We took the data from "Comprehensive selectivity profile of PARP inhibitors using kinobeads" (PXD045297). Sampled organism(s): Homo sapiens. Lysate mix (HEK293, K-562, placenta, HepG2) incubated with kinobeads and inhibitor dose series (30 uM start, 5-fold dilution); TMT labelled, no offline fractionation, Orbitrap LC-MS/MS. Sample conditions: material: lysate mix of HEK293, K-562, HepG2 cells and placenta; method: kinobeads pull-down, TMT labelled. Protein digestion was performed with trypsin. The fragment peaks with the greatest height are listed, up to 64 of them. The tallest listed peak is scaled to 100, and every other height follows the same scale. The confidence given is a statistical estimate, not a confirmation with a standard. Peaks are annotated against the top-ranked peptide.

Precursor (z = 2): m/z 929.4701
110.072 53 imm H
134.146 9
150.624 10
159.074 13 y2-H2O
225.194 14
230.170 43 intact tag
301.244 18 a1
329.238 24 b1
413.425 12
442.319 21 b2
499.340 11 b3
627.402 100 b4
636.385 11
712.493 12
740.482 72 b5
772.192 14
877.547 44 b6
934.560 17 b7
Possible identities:
#1 [TMT6plex]-VLGQLHGGPSSC[Carbamidomethyl]SATGT - highly likely, 90%
Modified residues: a TMT 6/10/11-plex tag on the N-terminus and carbamidomethylation on C12
Elemental formula: C74[13C]4H129N22[15N]O27S
Calculated monoisotopic mass: 1856.9254 Da
Intensity explained: 84%
Cleavages seen: 7 of 16
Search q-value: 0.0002
Organism: Achromobacter lyticus
Order not shown by the fragments: G8-T17